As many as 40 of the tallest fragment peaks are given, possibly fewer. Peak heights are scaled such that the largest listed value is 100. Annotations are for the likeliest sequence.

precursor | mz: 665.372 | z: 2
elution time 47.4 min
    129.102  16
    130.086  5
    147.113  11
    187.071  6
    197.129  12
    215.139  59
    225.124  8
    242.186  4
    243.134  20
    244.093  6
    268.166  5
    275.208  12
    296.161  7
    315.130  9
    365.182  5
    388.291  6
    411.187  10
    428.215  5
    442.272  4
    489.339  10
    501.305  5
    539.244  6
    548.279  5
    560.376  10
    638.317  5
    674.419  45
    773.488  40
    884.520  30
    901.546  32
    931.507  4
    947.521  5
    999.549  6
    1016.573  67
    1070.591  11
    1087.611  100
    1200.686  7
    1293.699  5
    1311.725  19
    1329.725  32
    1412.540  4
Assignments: 129.102 is y_1-H2O+, 130.086 is y_1-NH3+, 147.113 is y_1+, 187.071 is int AD, 215.139 is a_2+, 225.124 is b_2-H2O+, 242.186 is int LK, 243.134 is b_2+, 244.093 is int DQ, 275.208 is y_2+, 296.161 is b_3-H2O+, 315.130 is int ADQ, 388.291 is y_3+, 411.187 is b_4-H2O+, 428.215 is int LADQ, 442.272 is y_8-H2O++, 489.339 is y_4+, 539.244 is b_5-H2O+, 560.376 is y_5+, 638.317 is b_6-H2O+, 674.419 is y_6+, 773.488 is y_7+, 884.520 is y_8-NH3+, 901.546 is y_8+, 999.549 is y_9-NH3+, 1016.573 is y_9+, 1070.591 is y_10-NH3+, 1087.611 is y_10+, 1200.686 is y_11+
Rank 1: ELADQVNATLKK
Confidence in the match: 0.99
Next best: nothing close
Modifications: none | Explained intensity: 85% | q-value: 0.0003 | Measured neutral mass: 1328.729 Da

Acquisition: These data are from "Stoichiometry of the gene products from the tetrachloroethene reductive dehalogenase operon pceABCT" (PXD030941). Proteins were digested with trypsin. Which instrument? Orbitrap Exploris 480.